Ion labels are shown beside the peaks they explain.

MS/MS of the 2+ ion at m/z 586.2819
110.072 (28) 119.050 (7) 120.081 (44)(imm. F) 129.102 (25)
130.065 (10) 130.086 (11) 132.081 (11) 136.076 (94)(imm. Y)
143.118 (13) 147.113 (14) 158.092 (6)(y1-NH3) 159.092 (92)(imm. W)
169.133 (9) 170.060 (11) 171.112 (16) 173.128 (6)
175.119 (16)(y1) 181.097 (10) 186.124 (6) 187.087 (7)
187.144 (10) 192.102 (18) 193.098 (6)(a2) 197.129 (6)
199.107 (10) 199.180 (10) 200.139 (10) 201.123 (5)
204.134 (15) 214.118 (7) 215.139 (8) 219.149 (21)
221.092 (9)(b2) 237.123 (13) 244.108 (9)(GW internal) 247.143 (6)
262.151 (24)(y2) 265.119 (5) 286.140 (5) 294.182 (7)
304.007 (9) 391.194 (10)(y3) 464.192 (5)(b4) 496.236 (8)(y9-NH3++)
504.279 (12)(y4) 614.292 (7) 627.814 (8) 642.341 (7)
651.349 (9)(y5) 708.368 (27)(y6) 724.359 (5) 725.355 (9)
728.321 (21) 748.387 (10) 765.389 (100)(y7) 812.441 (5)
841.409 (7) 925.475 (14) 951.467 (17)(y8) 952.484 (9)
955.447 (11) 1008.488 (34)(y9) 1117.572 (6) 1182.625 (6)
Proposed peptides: {"YGWGGFLESR": "secure, 99%"}
Elemental formula: C55H74N14O15; Precursor mass error: +2.9 ppm; Cleavages seen: 9 of 9; Observed mass: 1170.549 Da; Order taken from the database: none

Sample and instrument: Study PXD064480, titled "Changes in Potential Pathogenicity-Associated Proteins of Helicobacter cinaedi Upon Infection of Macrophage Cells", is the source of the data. Species of origin: Helicobacter cinaedi CCUG 18818 = ATCC BAA-847. Experimental condition: strain: ATCC BAA-847. The proteins had been digested by trypsin. Run on Q Exactive HF.